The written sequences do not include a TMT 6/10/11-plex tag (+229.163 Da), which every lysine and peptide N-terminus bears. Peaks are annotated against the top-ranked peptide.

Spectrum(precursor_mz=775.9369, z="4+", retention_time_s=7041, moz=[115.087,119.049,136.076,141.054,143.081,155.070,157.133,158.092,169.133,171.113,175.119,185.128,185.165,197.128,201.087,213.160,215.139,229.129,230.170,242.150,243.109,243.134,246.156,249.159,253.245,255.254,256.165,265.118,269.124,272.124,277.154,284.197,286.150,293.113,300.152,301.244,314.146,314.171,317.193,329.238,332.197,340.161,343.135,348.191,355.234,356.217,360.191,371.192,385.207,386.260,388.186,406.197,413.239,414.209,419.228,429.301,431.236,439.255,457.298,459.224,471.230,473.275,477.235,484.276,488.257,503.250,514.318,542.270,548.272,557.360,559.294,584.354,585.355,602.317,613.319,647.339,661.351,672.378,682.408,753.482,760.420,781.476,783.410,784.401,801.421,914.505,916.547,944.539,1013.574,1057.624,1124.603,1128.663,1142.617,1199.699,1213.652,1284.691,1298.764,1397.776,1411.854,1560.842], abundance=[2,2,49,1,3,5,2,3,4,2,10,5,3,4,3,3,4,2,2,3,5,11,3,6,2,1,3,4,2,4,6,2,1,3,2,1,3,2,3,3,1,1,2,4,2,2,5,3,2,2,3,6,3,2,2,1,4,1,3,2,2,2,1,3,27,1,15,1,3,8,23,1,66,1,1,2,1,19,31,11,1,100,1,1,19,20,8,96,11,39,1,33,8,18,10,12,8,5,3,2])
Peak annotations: 781.476 b7, 944.539 b8, 585.355 b5, 136.076 imm. Y, 1057.624 b9, 1128.663 b10, 682.408 b6, 488.257 y5, 559.294 y6, 914.505 y9, 801.421 y8, 672.378 y7, 1199.699 b11, 514.318 b4, 1284.691 y13, 243.134 internal LE, 753.482 a7, 1013.574 y10, 1213.652 y12, 175.119 y1, 557.360 a5, 1298.764 b12, 1142.617 y11, 916.547 a8, 277.154 internal YL, 406.197 internal LEY, 249.159 internal YL-CO, 185.128 internal LA, 243.109 internal AGN, 360.191 internal PVY, 1397.776 y14, 215.139 internal LE-CO, 197.128 internal PV, 348.191 internal YLA, 272.124 internal AAE, 265.118 internal EY-CO, 169.133 internal PV-CO, 431.236 y4, 388.186 internal LEY-H2O, 256.165 internal LAA, 246.156 y2, 213.160 internal VL, 201.087 internal AE, 293.113 internal EY, 457.298 b3, 185.165 internal VL-CO, 1411.854 b13, 158.092 y1-NH3, 317.193 y3, 329.238 b1, 143.081 internal AA, 242.150 internal AAV, 371.192 internal AAEV, 413.239 internal AVLE, 314.146 internal AGNA, 229.129 y2-NH3, 473.275 internal PVYL, 230.170 tag ion, 314.171 internal ELA, 414.209 y4-NH3, 385.207 internal LAAE, 1560.842 y15, 157.133 internal LA-CO, 356.217 internal LEL, 284.197 internal AVL, 471.230 y5-NH3, 115.087 internal AA-CO, 419.228 internal YLAA, 386.260 b2, 171.113 internal AV, 355.234 internal LAAV, 477.235 internal EYLA, 429.301 a3, 542.270 y6-NH3, 783.410 y8-H2O, 301.244 a1, 1124.603 y11-H2O, 784.401 y8-NH3
First choice: VGAGAPVYLAAVLEYLAAEVLELAGNAAR
Match confidence: 99%
Elemental formula: C139[13C]4H231N34[15N]O41
Calculated mass: 3099.7171 Da
Precursor mass error: +0.4 ppm
Intensity explained: 95%
Precursor neutral mass: 3099.718 Da
Residues whose order the peaks leave open: none

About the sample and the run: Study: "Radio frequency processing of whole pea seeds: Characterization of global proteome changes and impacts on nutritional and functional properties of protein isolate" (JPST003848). Taxonomy: Lathyrus oleraceus subsp. oleraceus. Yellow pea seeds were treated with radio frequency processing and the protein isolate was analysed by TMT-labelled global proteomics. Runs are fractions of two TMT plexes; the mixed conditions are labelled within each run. The sample: material: seed protein isolate. Peptides were produced with trypsin as the protease. For these measurements the instrument was Q Exactive.